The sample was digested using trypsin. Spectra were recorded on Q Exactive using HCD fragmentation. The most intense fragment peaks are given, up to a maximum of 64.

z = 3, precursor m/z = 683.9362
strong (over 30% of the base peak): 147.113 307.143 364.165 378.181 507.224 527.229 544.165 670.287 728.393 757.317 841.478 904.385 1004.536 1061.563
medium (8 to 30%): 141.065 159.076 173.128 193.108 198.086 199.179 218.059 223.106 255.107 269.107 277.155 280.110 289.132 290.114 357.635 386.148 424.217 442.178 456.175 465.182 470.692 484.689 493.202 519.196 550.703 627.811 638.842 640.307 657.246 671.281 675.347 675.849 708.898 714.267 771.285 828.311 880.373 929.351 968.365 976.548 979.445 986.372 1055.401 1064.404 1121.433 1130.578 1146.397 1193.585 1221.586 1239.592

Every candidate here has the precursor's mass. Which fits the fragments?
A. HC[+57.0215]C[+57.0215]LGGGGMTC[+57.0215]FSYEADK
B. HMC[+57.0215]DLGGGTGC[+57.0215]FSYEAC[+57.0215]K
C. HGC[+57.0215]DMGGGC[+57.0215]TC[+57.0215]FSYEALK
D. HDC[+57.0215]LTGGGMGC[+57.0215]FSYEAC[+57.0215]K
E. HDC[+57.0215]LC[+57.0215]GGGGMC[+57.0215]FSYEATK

B fits best. The b and y ion matches total 1 for A, 21 for B, 1 for C, 13 for D and 1 for E.

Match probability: 99%
Identified fragments: 141.065 GT-H2O internal | 147.113 y1 | 159.076 GT internal | 218.059 GC[+57.0215] internal | 269.107 b2 | 289.132 y2-H2O | 290.114 y2-NH3 | 307.143 y2 | 357.635 b6 2+ | 378.181 y3 | 386.148 b7 2+ | 456.175 b9-H2O 2+ | 465.182 b9 2+ | 484.689 b10-H2O 2+ | 507.224 y4 | 544.165 b4 | 657.246 b5 | 670.287 y5 | 714.267 b6 | 757.317 y6 | 771.285 b7 | 828.311 b8 | 904.385 y7 | 929.351 b9 | 968.365 b10-H2O | 986.372 b10 | 1064.404 y8 | 1121.433 y9 | 1146.397 b11